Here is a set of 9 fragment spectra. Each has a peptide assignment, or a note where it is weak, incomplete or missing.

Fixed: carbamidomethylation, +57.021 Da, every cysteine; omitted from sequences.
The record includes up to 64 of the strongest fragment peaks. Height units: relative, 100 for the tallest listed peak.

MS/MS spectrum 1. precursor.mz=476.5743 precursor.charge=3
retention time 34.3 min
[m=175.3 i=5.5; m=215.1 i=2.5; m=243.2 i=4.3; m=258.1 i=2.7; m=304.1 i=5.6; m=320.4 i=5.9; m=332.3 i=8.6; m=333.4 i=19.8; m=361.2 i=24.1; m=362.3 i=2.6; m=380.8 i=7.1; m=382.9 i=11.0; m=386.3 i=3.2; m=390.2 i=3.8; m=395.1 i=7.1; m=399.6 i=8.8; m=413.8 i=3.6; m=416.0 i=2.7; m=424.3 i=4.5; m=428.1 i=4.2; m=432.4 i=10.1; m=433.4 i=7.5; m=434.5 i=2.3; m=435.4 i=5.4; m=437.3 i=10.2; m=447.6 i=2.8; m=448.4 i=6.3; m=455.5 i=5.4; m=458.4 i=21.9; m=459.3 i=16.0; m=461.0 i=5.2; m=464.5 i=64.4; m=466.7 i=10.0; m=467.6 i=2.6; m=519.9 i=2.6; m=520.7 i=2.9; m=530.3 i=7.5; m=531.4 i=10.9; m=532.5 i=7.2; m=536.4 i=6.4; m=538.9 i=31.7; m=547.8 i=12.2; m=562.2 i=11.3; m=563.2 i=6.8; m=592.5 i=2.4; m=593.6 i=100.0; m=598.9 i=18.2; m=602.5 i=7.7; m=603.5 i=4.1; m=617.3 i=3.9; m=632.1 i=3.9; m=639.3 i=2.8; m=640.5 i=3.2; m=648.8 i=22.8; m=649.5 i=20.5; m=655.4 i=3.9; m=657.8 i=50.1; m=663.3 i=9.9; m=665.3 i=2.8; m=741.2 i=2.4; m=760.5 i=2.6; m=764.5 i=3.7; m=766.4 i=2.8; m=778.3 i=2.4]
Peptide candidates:
1. IQ[Deamidated]M[Oxidation]LHWAVQER [0.90]
2. IQM[Oxidation]LHWAVQ[Deamidated]ER [0.05]
Localization is not certain.
Annotation under the best match: 593.6 is y9(2+); 657.8 is y10(2+); 531.4 is y4; 432.4 is y3; 602.5 is y5; 304.1 is y2; 175.3 is y1; 243.2 is b2; 640.5 is b5; 519.9 is y8(2+)

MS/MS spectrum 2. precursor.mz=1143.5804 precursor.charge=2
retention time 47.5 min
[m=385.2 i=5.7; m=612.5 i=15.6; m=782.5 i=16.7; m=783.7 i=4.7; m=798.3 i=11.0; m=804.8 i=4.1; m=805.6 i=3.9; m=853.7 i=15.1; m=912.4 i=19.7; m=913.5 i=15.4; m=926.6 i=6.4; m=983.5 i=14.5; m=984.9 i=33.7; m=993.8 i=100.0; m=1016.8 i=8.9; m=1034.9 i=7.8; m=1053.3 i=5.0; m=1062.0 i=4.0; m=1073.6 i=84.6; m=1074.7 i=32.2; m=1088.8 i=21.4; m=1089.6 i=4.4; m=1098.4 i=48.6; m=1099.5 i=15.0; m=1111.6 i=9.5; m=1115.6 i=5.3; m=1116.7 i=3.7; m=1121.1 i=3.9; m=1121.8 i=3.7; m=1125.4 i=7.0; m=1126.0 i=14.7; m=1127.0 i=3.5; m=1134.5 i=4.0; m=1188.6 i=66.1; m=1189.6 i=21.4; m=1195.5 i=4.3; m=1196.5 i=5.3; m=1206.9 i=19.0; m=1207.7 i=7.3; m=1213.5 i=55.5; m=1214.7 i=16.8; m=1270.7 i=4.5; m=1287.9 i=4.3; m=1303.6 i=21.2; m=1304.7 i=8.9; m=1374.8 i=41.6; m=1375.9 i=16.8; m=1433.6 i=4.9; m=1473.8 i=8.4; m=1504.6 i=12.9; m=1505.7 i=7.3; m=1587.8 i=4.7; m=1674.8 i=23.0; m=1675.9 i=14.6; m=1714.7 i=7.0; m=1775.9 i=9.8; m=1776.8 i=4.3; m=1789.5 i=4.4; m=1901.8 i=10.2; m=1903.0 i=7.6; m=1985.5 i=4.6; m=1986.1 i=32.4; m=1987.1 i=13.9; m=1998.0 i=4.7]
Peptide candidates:
1. YHPLTSNVADN[Deamidated]GYAGLNIIPR [0.99]
Annotation: 993.8 is y19(2+); 1073.6 is y10; 1188.6 is y11; 1213.5 is b11; 1098.4 is b10; 1374.8 is y13; 1986.1 is y19; 1074.7 is y10 iso1; 1674.8 is y16 or b16; 1189.6 is y11 iso1; 1303.6 is y12; 912.4 is b8; 1214.7 is b11 iso1; 1375.9 is y13 iso1; 782.5 is y7; 612.5 is y5 or b5; 853.7 is y8; 1099.5 is b10 iso1; 983.5 is b9; 1987.1 is y19 iso1; 1504.6 is b14; 1901.8 is b18; 1775.9 is y17; 1016.8 is y9; 1304.7 is y12 iso1; 1473.8 is y14; 1903.0 is b18 iso1; 1505.7 is b14 iso1; 385.2 is y3; 1196.5 is b11-NH3; 1433.6 is b13; 1998.0 is b19-NH3; 1587.8 is y15; 783.7 is y7 iso1; 1270.7 is b12; 1195.5 is b11-H2O; 1776.8 is y17 iso1; 1134.5 is precursor-H2O(2+); 1062.0 is y20(2+)

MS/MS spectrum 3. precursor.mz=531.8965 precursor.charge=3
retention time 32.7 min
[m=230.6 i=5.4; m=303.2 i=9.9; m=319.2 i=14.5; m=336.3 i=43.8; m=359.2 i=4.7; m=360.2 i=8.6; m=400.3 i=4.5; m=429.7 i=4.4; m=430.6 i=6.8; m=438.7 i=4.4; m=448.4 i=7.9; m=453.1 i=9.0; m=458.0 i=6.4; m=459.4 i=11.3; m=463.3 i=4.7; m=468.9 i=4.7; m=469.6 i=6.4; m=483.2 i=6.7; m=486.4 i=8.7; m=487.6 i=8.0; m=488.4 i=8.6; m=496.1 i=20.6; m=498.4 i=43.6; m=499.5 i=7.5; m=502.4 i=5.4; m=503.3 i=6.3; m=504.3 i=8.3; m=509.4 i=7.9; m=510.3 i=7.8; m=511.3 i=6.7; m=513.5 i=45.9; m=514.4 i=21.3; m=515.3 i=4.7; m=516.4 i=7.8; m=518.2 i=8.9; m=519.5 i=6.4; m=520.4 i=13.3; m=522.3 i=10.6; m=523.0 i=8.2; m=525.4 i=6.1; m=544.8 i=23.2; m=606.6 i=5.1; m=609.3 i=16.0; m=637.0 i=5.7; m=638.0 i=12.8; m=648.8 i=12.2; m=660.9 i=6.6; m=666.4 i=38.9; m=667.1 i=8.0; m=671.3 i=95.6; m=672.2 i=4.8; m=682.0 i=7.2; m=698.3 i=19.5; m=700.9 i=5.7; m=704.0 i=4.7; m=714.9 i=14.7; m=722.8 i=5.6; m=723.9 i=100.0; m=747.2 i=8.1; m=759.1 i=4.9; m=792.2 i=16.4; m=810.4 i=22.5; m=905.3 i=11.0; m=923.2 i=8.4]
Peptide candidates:
1. FN[Deamidated]GGEGCSIPDHFR [0.98]
Annotation: 723.9 is y13(2+); 671.3 is y5; 336.3 is y5(2+); 666.4 is y12(2+); 544.8 is y9(2+); 810.4 is b8; 609.3 is y10(2+); 714.9 is y13-H2O(2+); 638.0 is y11(2+); 459.4 is y3; 303.2 is b3-NH3; 360.2 is b4-NH3; 488.4 is b5-H2O; 923.2 is b9; 516.4 is y8(2+); 637.0 is b12(2+); 672.2 is y5 iso1; 359.2 is b4-H2O

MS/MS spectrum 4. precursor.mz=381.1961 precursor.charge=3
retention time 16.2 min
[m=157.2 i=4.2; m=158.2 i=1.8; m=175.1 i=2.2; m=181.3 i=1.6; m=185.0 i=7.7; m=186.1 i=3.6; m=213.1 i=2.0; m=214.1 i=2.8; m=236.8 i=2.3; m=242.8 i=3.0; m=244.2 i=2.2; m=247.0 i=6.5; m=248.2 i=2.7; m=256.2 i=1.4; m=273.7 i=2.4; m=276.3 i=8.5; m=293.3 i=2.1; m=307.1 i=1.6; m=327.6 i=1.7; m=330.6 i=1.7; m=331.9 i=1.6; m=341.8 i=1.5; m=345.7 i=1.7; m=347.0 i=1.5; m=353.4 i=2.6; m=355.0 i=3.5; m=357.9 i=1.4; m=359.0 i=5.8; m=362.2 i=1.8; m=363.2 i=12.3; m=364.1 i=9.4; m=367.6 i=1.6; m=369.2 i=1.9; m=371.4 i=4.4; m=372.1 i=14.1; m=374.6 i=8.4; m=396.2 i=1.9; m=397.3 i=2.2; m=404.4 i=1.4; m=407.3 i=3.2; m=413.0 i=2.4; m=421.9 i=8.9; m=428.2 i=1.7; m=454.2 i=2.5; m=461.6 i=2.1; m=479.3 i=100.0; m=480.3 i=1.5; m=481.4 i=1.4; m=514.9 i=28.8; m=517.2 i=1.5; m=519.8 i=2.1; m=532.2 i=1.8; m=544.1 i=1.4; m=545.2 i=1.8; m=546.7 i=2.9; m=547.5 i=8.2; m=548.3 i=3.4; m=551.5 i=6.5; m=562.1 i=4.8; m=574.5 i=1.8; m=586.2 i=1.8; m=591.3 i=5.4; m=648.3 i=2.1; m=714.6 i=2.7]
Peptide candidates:
1. LAN[Deamidated]QYPAAHR [0.65]
2. LANQ[Deamidated]YPAAHR [0.35]
Localization is not certain.
Annotation under the best match: 479.3 is y8(2+); 514.9 is y9(2+); 421.9 is y7(2+); 276.3 is y5(2+); 551.5 is y5; 591.3 is b5; 454.2 is y4; 175.1 is y1

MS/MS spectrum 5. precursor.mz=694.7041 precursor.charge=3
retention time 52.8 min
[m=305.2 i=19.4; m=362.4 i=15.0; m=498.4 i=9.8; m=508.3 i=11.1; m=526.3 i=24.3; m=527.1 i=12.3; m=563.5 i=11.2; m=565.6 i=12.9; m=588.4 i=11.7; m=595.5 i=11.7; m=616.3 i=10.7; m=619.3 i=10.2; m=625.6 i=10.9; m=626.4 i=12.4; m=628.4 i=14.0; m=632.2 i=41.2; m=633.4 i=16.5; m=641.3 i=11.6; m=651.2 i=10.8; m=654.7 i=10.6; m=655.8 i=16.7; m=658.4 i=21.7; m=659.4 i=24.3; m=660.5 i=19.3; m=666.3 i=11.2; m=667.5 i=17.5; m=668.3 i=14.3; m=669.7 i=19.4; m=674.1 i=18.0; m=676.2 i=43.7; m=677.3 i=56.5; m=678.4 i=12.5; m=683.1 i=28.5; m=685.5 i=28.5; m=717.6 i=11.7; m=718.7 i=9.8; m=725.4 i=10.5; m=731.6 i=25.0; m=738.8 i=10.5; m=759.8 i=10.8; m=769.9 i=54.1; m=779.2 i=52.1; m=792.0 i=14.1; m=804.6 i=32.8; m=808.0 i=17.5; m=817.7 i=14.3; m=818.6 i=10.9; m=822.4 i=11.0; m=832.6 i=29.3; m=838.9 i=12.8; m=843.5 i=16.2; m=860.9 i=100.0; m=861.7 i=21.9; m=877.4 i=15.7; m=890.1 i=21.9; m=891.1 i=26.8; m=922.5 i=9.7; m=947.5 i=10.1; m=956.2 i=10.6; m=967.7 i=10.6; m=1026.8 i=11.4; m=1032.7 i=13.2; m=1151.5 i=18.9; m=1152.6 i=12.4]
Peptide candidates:
1. VALLEPNDPSDVTE[Methyl]IIGTGK [0.85]
Annotation: 860.9 is b16(2+); 769.9 is y15-H2O(2+); 779.2 is y15(2+); 676.2 is b13(2+); 804.6 is b15(2+); 832.6 is y8; 731.6 is y7; 526.3 is b5; 305.2 is y3; 1151.5 is b11; 843.5 is y16(2+); 362.4 is y4; 1152.6 is b11 iso1; 588.4 is y6; 508.3 is b5-H2O

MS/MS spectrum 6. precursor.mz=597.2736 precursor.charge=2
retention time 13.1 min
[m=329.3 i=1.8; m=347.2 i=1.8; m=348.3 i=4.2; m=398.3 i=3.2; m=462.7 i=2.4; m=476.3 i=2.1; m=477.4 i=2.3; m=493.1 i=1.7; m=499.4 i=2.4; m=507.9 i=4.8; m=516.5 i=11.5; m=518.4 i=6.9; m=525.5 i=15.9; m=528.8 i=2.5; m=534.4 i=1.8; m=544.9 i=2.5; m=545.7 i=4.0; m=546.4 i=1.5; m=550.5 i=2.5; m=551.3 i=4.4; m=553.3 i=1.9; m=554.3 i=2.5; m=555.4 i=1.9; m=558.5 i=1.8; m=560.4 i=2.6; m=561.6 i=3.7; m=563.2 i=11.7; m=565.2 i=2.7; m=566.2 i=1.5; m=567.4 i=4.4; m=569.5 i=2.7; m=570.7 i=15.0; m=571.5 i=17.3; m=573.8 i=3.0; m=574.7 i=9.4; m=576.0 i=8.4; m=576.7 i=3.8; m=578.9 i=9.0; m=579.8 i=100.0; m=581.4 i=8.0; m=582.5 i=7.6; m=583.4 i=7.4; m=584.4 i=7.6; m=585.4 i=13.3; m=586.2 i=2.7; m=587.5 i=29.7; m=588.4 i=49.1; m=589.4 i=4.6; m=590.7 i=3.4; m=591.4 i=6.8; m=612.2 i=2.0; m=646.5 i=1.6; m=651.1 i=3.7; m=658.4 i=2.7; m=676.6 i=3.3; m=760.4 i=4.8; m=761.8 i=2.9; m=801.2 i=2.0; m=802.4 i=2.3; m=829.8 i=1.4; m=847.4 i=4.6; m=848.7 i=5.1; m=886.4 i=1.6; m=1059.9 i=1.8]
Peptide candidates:
1. GSSN[Deamidated]SGGQGINSK [0.98]
Annotation: 588.4 is precursor-H2O(2+); 525.5 is y11(2+); 518.4 is y5; 760.4 is y8; 847.4 is y9; 348.3 is y3

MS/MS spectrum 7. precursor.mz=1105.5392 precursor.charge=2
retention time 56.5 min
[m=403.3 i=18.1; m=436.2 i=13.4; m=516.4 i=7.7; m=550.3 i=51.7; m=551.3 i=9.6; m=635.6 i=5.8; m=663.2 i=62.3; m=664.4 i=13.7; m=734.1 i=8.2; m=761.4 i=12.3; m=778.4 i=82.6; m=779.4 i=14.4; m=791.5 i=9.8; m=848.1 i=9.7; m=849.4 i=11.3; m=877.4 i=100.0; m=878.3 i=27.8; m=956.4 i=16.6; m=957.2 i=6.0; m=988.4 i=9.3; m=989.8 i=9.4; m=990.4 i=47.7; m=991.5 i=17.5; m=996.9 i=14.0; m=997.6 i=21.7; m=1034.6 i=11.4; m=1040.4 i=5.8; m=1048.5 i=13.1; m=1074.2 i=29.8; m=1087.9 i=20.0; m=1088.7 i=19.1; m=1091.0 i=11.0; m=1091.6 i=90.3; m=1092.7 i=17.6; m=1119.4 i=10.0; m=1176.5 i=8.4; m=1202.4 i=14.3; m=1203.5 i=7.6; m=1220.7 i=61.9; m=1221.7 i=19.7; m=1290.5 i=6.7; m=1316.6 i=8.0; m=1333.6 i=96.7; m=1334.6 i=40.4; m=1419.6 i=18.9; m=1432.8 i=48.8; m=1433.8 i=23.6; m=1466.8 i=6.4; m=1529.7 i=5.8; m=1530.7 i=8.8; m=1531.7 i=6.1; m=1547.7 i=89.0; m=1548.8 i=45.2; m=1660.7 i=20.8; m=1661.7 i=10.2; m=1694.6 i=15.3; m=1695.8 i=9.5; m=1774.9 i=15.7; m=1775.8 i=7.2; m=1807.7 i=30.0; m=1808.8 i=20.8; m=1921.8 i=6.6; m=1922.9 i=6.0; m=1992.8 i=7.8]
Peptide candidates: no reliable match

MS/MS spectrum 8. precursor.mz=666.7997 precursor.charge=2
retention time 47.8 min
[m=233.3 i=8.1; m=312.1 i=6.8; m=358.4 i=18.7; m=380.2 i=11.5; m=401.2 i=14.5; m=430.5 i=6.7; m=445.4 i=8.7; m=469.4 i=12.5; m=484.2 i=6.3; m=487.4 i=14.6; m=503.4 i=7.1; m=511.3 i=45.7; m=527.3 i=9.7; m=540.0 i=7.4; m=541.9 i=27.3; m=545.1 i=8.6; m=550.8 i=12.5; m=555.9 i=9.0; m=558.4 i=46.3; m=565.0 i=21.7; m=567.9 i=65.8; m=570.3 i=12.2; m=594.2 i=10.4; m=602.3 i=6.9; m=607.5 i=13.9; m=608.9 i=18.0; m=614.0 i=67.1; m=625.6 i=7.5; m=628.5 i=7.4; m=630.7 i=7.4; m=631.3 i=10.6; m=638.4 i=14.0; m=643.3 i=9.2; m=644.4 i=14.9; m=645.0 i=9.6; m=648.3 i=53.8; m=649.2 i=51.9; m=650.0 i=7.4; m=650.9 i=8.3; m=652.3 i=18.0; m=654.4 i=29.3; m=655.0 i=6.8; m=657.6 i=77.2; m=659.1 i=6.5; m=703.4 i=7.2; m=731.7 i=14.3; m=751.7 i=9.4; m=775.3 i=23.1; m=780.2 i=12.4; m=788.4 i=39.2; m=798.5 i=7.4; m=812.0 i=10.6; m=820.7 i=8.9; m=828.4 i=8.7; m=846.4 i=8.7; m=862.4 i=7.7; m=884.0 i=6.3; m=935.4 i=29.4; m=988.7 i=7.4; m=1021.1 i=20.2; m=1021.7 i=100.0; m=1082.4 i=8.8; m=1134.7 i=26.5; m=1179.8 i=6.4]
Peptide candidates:
1. YSFFMVAEGN[Ammonia-loss]GK [0.70]
Annotation: 657.6 is y7; 558.4 is y6; 788.4 is y8; 935.4 is y9; 541.9 is y10(2+); 775.3 is b6; 358.4 is y4; 487.4 is y5; 469.4 is y5-H2O; 380.2 is b3-H2O; 527.3 is b4-H2O; 1082.4 is y10; 846.4 is b7; 233.3 is b2-H2O

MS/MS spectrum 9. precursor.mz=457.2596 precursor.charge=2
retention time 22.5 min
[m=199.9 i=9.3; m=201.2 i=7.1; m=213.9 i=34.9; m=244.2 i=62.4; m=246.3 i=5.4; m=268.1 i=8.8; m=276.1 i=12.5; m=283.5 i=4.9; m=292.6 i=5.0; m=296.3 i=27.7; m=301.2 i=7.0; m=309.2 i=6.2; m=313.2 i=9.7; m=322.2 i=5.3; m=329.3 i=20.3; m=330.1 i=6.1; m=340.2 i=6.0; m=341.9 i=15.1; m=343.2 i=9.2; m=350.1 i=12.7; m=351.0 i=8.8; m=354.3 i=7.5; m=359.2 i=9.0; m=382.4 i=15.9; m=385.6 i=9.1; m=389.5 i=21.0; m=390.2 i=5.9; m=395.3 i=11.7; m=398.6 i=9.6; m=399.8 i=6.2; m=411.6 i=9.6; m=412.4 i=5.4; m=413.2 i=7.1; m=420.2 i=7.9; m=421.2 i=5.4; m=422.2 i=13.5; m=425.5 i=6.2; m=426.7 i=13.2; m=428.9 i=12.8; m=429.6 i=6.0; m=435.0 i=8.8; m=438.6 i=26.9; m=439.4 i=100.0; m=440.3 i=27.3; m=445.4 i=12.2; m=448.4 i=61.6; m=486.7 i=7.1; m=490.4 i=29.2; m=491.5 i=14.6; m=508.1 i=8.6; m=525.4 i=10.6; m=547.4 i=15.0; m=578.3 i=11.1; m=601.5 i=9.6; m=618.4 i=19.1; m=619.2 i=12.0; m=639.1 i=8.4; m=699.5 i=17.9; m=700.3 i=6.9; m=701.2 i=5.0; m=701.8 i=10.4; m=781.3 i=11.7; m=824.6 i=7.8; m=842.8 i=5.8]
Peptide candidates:
1. VNVQ[Ammonia-loss]TLTR [0.20]
2. VN[Ammonia-loss]VQTLTR [0.20]
Localization is not certain.
Annotation under the best match: 448.4 is precursor-H2O(2+); 213.9 is b2; 490.4 is y4; 296.3 is b3-NH3; 389.5 is y3; 276.1 is y2; 525.4 is b5; 313.2 is b3; 601.5 is y5

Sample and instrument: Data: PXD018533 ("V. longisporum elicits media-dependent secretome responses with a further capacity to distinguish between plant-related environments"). Sample source (organism): Verticillium longisporum. Experimental condition: strain: Vl43; material: culture supernatant (exoproteome); medium: simulated xylem medium; time: 4 days in test medium after 4 days pre-culture. Proteins were digested with trypsin. The instrument in this experiment was LTQ Orbitrap Velos; ions were fragmented by CID. Expect fragment mass errors of up to 0.5 m/z.